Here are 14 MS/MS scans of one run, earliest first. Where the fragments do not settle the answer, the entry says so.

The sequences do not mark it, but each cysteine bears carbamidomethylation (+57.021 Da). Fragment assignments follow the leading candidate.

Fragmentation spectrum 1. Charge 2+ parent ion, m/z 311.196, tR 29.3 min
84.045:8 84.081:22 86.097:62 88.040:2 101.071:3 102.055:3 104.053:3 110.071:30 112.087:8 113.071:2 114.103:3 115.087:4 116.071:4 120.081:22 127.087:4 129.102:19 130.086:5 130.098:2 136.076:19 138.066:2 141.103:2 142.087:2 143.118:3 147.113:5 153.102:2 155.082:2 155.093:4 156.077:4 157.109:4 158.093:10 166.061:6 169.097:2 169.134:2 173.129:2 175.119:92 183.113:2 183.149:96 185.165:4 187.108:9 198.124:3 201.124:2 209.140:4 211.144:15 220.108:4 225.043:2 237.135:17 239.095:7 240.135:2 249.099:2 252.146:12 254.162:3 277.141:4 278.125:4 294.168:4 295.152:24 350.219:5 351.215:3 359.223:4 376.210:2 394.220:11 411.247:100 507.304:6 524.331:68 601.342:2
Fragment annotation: none
Match: no reliable match

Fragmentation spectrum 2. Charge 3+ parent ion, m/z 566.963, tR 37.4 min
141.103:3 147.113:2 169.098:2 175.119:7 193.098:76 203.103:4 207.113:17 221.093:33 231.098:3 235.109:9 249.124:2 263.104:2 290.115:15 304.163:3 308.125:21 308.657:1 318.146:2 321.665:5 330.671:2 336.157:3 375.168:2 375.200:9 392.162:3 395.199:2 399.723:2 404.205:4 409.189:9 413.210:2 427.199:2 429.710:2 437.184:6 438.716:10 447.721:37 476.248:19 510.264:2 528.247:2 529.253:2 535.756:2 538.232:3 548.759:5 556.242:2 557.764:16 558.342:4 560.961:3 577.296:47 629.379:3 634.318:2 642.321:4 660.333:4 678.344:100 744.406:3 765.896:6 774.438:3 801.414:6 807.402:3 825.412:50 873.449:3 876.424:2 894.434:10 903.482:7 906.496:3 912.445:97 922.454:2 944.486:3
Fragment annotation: none
Match: unidentified
A peptide near this m/z would explain some peaks: GYSFTTTAER [z=2] - y_1 at 175.119, b_2 at 221.093, y_2 at 304.163, b_3 at 308.125, y_3 at 375.200, y_4 at 476.248, b_5 at 556.242, y_5 at 577.296, y_6 at 678.344, y_7 at 825.412, y_8 at 912.445

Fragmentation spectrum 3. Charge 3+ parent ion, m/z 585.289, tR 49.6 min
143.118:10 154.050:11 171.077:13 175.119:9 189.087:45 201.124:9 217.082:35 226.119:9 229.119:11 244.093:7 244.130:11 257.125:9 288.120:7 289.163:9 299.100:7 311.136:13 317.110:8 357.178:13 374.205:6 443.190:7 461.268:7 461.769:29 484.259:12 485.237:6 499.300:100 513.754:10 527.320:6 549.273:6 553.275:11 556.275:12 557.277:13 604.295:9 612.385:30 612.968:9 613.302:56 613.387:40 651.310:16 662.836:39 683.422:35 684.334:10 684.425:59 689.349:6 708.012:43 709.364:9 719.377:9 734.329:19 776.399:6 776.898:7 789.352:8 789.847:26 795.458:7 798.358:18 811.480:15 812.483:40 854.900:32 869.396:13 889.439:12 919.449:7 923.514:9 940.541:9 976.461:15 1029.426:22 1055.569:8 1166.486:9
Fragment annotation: none
Match: no confident match
A peptide near this m/z would explain some peaks: LDQQALPLGGR [z=2] - y_1 at 175.119, b_2 at 229.119, y_3 at 289.163, b_3 at 357.178, b_4 at 485.237, y_5 at 499.300, b_5 at 556.275, y_6 at 612.385, y_7 at 683.422, y_8 at 811.480

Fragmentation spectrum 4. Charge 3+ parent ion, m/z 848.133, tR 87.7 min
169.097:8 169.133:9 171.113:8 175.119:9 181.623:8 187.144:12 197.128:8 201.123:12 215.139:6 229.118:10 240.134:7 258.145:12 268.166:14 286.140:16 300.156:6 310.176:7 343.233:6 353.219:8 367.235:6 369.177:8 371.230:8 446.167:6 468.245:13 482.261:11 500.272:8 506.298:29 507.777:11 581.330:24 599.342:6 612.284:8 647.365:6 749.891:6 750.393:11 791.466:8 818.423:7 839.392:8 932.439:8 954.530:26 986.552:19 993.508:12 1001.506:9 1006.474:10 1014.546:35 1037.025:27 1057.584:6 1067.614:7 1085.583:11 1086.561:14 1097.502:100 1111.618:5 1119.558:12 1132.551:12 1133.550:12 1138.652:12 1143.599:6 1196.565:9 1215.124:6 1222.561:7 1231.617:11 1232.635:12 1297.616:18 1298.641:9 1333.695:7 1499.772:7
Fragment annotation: none
Match: unidentified

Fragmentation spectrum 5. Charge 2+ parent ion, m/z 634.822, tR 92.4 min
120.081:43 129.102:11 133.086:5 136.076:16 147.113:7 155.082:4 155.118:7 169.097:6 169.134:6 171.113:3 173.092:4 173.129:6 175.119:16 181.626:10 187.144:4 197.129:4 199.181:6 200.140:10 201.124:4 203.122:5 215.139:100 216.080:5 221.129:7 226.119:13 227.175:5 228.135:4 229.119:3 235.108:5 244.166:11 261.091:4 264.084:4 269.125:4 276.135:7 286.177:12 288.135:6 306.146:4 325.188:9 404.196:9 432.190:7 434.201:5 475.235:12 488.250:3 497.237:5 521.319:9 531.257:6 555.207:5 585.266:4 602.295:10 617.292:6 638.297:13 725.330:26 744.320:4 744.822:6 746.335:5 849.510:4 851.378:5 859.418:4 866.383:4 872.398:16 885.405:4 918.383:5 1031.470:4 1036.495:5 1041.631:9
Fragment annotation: F immonium at 120.081, Y immonium at 136.076, y_2-18 at 197.129, y_2 at 215.139, int. PGN at 269.125, y_3 at 286.177, b_3-18 at 288.135, b_3 at 306.146, int. PGNY at 432.190, int. GNYV at 434.201, int. PGNYV at 531.257, int. PGNYVA at 602.295, b_8-18 at 866.383, b_10-18 at 1036.495
Match: FGTFPGNYVAPV (0.55)
Likely also present: GDPQVYEELFSYACPK [z=3] - y_1 at 147.113, y_2 at 244.166, y_3 at 404.196, y_4 at 475.235, b_5 at 497.237, y_5 at 638.297, y_6 at 725.330, y_7 at 872.398, b_8 at 918.383, b_9 at 1031.470

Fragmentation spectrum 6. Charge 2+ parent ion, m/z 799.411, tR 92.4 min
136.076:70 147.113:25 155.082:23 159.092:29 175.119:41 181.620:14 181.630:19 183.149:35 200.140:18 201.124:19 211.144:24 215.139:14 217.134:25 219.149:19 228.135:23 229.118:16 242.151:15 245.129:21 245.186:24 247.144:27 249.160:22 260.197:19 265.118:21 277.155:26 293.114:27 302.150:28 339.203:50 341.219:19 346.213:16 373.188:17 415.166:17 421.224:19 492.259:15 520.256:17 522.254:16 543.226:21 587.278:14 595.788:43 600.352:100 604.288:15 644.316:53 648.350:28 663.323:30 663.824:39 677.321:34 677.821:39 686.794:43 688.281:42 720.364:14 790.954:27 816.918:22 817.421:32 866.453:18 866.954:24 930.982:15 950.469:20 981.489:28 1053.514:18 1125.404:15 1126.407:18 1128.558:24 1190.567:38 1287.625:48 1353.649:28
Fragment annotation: none
Match: no confident match

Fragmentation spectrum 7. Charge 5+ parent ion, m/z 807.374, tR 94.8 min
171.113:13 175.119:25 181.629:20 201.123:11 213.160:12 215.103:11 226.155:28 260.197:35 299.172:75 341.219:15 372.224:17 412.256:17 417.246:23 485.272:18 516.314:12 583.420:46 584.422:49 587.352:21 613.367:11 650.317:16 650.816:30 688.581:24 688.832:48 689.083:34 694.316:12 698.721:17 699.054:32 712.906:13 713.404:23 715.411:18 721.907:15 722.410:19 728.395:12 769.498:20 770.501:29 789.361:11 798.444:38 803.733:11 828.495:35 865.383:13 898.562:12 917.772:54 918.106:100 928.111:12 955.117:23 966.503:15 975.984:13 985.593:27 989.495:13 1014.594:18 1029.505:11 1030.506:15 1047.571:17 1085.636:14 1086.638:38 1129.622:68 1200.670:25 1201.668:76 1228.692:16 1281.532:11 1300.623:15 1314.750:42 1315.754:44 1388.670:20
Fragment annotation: none
Match: none found
A peptide near this m/z would explain some peaks: VAQLDTSQWPLLLK [z=2] - b_2 at 171.113, y_2 at 260.197, b_3 at 299.172, b_4 at 412.256, y_5 at 583.420, y_6 at 769.498, b_9 at 1029.505, y_9 at 1085.636, y_10 at 1200.670

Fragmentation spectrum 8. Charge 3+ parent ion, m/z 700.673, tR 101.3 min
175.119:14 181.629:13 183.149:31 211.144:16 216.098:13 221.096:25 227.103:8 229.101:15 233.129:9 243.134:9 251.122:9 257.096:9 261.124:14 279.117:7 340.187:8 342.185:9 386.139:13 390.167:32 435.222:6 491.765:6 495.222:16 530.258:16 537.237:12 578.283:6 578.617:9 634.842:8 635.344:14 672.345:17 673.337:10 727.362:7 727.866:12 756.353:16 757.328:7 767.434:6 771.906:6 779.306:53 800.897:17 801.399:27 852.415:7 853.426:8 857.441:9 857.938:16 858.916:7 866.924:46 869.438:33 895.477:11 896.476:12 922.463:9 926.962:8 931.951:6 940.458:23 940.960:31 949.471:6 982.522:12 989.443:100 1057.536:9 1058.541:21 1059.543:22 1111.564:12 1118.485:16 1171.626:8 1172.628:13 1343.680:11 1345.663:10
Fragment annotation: y_7^2+ at 435.222, y_8^2+ at 491.765, b_14^2+ at 852.415, y_7 at 869.438, y_8 at 982.522, y_9 at 1111.564
Match: MQTCNQLLELKENTSYK (0.35)

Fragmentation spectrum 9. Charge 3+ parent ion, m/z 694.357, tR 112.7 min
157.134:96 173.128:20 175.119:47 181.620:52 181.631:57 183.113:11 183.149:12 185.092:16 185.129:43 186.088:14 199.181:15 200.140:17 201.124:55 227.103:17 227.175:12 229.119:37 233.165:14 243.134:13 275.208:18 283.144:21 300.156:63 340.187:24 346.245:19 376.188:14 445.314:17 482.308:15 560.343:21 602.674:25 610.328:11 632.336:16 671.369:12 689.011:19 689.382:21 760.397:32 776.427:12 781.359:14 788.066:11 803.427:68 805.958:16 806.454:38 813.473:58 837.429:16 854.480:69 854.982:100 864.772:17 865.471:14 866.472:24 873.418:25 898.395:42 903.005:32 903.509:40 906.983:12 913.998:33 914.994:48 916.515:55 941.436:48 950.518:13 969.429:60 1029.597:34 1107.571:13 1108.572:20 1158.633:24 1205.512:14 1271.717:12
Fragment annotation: none
Match: unidentified

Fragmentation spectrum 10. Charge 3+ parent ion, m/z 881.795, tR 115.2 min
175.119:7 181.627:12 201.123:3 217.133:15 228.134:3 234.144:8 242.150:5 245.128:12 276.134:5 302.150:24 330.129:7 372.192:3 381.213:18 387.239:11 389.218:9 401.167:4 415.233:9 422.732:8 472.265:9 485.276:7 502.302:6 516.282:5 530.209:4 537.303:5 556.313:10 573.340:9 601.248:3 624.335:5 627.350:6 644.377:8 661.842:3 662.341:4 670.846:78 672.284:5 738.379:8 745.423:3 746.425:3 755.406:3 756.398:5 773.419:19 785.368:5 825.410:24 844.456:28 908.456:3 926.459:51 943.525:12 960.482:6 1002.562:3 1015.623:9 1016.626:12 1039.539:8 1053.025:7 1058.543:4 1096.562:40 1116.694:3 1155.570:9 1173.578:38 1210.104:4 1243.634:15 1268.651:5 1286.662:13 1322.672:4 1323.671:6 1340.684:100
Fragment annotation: none
Match: none found

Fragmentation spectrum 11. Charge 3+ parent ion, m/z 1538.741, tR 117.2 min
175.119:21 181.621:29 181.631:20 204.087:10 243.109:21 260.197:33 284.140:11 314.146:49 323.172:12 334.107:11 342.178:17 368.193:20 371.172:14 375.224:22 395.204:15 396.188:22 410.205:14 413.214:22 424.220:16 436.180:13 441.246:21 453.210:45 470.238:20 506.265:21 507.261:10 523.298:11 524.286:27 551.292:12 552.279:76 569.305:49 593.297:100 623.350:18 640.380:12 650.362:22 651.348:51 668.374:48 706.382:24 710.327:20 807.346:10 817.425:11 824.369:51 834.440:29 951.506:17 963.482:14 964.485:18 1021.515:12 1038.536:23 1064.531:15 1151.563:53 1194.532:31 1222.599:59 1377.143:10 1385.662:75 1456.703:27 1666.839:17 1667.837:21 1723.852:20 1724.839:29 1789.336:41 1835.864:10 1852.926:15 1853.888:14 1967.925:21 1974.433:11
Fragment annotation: none
Match: no confident match

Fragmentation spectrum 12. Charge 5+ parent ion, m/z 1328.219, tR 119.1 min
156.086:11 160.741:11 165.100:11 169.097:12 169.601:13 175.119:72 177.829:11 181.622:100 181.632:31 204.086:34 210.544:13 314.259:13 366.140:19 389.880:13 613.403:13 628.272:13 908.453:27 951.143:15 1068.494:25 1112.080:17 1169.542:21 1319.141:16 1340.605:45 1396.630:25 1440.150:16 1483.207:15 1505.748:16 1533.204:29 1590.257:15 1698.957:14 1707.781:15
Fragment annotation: none
Match: no confident match

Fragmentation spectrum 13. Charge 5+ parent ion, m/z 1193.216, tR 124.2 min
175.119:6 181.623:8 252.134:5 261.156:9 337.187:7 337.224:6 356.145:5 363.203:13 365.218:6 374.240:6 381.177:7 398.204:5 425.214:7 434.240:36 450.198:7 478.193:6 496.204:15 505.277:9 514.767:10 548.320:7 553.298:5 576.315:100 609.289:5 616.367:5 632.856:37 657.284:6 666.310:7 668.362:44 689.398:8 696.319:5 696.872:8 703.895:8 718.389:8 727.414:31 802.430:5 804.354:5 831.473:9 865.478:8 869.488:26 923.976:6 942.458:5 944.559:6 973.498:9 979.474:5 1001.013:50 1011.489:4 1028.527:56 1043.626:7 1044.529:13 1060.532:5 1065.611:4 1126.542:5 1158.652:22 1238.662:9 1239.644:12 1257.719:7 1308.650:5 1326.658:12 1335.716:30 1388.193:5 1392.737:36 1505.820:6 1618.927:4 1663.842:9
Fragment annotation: none
Match: no peptide assigned

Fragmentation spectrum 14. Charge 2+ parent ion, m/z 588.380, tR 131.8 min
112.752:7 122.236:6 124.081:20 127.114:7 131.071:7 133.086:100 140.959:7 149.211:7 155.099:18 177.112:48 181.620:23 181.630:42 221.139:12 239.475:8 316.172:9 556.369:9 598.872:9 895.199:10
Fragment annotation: y_4 at 556.369
Match: KQLLHRRPK (0.60)

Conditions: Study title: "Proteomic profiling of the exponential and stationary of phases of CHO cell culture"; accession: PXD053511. Origin (species): Cricetulus griseus. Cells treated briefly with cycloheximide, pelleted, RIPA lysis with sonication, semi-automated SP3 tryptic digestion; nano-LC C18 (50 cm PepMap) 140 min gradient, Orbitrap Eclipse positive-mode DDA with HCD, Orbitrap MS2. Protein digestion was performed with trypsin. Acquisition details: instrument Orbitrap Eclipse, fragmentation HCD.